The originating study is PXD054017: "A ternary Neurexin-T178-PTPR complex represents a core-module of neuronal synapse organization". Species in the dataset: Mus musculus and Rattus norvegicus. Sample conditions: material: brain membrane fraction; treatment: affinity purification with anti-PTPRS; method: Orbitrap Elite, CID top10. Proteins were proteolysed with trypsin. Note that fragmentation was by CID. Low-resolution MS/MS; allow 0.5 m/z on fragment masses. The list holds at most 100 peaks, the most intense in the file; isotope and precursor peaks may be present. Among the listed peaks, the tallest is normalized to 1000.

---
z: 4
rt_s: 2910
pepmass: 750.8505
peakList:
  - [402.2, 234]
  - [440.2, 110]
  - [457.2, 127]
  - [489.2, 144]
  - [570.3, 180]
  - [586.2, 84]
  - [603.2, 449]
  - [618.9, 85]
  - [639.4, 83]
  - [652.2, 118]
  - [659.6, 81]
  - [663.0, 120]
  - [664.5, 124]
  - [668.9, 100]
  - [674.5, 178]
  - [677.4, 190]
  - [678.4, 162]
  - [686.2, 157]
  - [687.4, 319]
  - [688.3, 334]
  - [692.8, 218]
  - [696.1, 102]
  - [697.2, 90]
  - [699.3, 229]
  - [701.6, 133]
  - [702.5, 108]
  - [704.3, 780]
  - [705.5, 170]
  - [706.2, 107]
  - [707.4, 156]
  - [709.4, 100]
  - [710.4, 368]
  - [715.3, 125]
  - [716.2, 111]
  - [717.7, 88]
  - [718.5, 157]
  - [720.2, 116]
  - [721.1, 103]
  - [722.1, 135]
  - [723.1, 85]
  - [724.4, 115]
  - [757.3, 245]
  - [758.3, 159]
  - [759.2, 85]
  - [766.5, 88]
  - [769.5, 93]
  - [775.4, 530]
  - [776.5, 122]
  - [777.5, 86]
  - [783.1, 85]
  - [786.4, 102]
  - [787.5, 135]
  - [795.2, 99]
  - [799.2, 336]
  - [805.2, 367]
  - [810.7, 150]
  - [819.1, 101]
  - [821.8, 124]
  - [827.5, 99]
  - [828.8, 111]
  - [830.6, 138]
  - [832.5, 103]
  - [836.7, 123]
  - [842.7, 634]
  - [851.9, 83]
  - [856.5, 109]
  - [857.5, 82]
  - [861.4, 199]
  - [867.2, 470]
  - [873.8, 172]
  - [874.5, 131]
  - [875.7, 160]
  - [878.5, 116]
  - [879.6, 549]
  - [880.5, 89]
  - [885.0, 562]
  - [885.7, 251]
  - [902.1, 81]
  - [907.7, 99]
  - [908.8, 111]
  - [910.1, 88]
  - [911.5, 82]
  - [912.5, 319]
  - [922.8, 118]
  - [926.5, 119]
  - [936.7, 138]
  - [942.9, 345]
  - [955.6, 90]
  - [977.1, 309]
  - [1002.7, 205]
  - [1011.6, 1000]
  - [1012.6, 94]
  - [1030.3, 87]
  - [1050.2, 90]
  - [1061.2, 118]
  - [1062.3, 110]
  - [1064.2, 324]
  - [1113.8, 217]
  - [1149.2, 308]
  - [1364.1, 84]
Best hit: SGALQIESSEETDQGKYEC[Propionamide]VATNSAGVR
Confidence: moderate
Interpreted peaks:
* 704.3 = y7
* 885.0 = y16²⁺
* 775.4 = y8
* 603.2 = y6
* 1064.2 = b19²⁺
* 912.5 = b17²⁺
* 977.1 = b18²⁺
* 1149.2 = b21²⁺
* 757.3 = y8-H2O
* 402.2 = y4
* 699.3 = b7
* 570.3 = b6
* 705.5 = y7 M+1
* 489.2 = y5
* 457.2 = b5
* 776.5 = y8 M+1
* 440.2 = b5-NH3
* 786.4 = b8
* 827.5 = y15²⁺
* 1364.1 = b26²⁺
* 586.2 = y6-NH3